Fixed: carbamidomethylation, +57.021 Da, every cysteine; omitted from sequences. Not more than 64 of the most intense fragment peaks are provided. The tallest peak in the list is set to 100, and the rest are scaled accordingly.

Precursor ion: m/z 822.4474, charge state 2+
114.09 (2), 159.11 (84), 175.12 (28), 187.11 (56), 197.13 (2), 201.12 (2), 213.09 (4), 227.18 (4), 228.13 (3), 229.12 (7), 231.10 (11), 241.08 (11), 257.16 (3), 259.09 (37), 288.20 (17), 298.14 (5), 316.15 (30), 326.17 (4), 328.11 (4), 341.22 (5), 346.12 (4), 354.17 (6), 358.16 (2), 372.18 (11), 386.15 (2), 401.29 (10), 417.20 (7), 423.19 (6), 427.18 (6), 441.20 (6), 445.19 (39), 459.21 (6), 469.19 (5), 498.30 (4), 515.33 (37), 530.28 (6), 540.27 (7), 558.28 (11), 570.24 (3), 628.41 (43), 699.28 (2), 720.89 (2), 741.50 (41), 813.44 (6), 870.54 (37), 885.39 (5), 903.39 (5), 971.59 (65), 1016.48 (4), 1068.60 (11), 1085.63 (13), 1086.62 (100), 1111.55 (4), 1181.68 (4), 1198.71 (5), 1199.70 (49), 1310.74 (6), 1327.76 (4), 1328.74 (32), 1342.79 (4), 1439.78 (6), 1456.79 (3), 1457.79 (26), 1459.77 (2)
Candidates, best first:
* SVEELN(deam)TELLNLLR 99%
Chemical formula: C71H122N18O26; Mass error: +1.5 ppm; Intensity explained: 93%; Backbone bonds with an ion: 12 of 13; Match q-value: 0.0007; Measured neutral mass: 1642.880 Da; Residues whose order the peaks leave open: S1-V2
What each peak is: {"175.12": "y1", "288.20": "y2", "401.29": "y3", "515.33": "y4", "628.41": "y5", "741.50": "y6", "870.54": "y7", "971.59": "y8", "1086.62": "y9", "1199.70": "y10", "1328.74": "y11", "1457.79": "y12", "187.11": "b2", "316.15": "b3", "445.19": "b4", "558.28": "b5", "903.39": "b8", "1016.48": "b9", "498.30": "y4-NH3", "1068.60": "y9-H2O", "1181.68": "y10-H2O", "1310.74": "y11-H2O", "1439.78": "y12-H2O", "298.14": "b3-H2O", "427.18": "b4-H2O", "540.27": "b5-H2O", "885.39": "b8-H2O", "1111.55": "b10-H2O", "159.11": "a2", "417.20": "a4", "530.28": "a5", "813.44": "p-H2O^2", "201.12": "internal VE-CO", "213.09": "internal TE-H2O", "227.18": "internal LL", "228.13": "internal LN", "229.12": "internal VE", "231.10": "internal TE", "241.08": "internal EE-H2O", "259.09": "internal EE", "328.11": "internal N(deam)TE-H2O", "341.22": "internal LLN", "346.12": "internal N(deam)TE", "354.17": "internal EEL-H2O", "358.16": "internal VEE", "372.18": "internal EEL", "459.21": "internal ELN(deam)T"}

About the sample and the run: The sample: method: data-dependent acquisition. Digestion enzyme: trypsin. Fragmentation used: HCD.